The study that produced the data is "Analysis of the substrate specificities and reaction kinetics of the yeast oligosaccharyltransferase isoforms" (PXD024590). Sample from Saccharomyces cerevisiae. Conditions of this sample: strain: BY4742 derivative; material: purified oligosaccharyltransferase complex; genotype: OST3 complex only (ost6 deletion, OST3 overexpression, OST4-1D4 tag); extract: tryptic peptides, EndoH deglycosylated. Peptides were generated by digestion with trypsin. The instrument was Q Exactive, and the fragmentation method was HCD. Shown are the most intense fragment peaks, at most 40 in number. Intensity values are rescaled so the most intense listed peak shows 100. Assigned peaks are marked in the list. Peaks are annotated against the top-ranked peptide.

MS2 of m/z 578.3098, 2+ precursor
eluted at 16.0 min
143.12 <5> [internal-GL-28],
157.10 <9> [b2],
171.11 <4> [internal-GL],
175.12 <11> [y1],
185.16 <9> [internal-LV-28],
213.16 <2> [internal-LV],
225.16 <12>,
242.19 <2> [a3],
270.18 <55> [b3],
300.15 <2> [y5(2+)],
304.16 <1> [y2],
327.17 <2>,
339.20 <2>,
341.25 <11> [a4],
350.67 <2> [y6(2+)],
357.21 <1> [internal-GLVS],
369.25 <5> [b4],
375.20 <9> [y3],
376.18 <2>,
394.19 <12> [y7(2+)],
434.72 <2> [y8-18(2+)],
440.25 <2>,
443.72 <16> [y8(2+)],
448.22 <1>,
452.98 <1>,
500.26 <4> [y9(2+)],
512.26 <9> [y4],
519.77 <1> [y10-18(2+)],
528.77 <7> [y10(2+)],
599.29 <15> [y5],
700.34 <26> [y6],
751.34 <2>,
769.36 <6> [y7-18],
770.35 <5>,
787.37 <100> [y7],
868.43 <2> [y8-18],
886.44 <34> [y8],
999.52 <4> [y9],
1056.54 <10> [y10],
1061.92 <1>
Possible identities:
- VGLVSTSHAER [very high, 99%]
Mods: none
Elemental formula: C48H82N16O17
Calculated mass: 1154.6044 Da
Precursor mass error: +0.6 ppm
Bond coverage: 10 of 10
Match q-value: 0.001
Organism: Saccharomyces cerevisiae
Peptide ends: one end was not made by the enzyme
Residues whose order the peaks leave open: none